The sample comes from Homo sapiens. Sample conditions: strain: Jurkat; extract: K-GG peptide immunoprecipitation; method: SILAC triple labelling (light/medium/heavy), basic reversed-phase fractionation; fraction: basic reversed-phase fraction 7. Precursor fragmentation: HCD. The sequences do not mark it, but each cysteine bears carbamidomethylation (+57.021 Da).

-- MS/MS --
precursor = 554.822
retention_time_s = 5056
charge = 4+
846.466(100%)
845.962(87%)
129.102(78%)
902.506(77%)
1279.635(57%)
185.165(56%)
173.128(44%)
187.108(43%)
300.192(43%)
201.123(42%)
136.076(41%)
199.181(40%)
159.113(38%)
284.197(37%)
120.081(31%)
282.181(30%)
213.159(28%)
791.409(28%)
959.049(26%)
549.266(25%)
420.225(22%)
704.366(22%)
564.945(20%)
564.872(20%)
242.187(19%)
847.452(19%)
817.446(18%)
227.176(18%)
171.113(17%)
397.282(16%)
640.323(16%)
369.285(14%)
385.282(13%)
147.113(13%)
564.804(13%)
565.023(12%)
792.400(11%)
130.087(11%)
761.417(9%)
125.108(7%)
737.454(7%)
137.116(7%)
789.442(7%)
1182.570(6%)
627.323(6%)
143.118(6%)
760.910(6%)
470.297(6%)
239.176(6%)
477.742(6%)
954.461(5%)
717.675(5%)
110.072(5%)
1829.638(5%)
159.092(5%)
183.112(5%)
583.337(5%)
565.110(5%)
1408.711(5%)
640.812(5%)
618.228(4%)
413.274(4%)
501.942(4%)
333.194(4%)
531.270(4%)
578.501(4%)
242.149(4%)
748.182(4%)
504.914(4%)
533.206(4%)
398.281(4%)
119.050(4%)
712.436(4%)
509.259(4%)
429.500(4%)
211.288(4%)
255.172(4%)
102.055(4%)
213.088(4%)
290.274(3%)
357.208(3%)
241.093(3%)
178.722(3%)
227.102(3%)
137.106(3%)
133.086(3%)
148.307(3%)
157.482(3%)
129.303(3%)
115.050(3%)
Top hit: LSVILGLLKPDLYKESWKN 0.99
Modified residues: none
Molecular formula: C105H170N24O28
Monoisotopic mass: 2215.2616 Da
Intensity explained: 51%
Source protein: TELO2-interacting protein 2 (TTI2, Q6NXR4)
Position in protein: 203-221
Organism: Homo sapiens
Neutral mass: 2215.259 Da
Order taken from the database: L1-S2, D11-L12, K14-N19
Fragment matches: 102.055 imm E; 115.050 y1-H2O; 136.076 imm Y; 159.092 imm W; 173.128 a2; 183.112 b2-H2O; 201.123 b2; 282.181 b3-H2O; 284.197 int(ILG); 300.192 b3; 385.282 a4; 397.282 int(ILGL); 413.274 b4; 477.742 y7 2+; 640.323 y10 2+; 704.366 y11 2+; 760.910 y12 2+; 761.417 y12 2+ iso1; 791.409 y6; 817.446 y13 2+; 845.962 y14 2+; 846.466 y14 2+ iso1; 902.506 y15 2+; 954.461 y7; 959.049 y16 2+; 1182.570 y9; 1279.635 y10